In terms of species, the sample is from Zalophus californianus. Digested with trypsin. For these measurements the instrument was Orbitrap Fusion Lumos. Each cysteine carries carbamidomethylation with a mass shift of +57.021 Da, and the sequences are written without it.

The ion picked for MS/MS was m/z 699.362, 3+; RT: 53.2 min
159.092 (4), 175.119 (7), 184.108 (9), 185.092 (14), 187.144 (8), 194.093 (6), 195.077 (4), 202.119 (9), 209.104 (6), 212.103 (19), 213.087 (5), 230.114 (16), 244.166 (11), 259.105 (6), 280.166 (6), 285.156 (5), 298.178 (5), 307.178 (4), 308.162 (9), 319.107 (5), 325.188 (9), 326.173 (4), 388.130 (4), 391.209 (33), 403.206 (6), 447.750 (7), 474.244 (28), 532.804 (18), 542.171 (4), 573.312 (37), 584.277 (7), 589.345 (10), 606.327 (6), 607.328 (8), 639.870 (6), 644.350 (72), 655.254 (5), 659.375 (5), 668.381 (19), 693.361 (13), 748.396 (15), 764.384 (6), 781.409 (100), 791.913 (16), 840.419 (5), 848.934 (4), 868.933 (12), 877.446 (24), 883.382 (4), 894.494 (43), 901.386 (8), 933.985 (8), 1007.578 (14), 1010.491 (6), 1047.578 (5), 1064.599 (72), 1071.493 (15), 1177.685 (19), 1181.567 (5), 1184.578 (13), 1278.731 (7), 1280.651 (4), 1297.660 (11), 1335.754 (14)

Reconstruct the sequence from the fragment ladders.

The neutral mass calculated from the precursor m/z 699.362 and charge 3+ is 2095.064 Da.

y ladder from the C-terminus, baseline water + proton = 19.018:
y1 175.119: +156.101 = R
y3 403.206: +228.087 = tentatively M + P, or N + N, order unknown
y4 474.244: +71.038 = A
y5 573.312: +99.068 = V
y6 644.350: +71.038 = A
y7 781.409: +137.059 = H
y8 894.494: +113.085 = L/I
y9 1007.578: +113.084 = L/I
y10 1064.599: +57.021 = G
y11 1177.685: +113.086 = L/I
y12 1278.731: +101.046 = T
y13 1335.754: +57.023 = G
Last y -> MH+ (whole peptide): 760.32 = an open gap

Combined: <760.32>GTLGLLHAVA<228.087>R. These steps give only the mass of each gap. L = Leu or Ile.

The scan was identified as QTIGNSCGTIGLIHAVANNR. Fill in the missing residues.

QTIGNSC(+57.02) accounts for the 760.32 gap (calc. 760.317).
NN accounts for the 228.087 gap (calc. 228.086).
Its calculated mass is 2095.059 Da, and the precursor gives 2095.064.

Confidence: 0.99
Peaks accounted for:
ion	m/z
y1	175.119
a2	202.119
HA internal	209.104
b2-H2O	212.103
b2-NH3	213.087
b2	230.114
GNS internal	259.105
IGN internal	285.156
CGT internal	319.107
b3-H2O	325.188
b3-NH3	326.173
y7++	391.209
y3	403.206
y8++	447.750
y4	474.244
y10++	532.804
y5	573.312
y11++	589.345
y12++	639.870
y6	644.350
y13-H2O++	659.375
y13++	668.381
precursor-H2O+++	693.361
y14++	748.396
y7-NH3	764.384
y7	781.409
y15++	791.913
y16-NH3++	840.419
y16++	848.934
y17-NH3++	868.933
y17++	877.446
y8	894.494
b9-H2O	901.386
y18++	933.985
y9	1007.578
y10-NH3	1047.578
y10	1064.599
b11-H2O	1071.493
y11	1177.685
b12-H2O	1184.578
y12	1278.731
b13-H2O	1297.660
y13	1335.754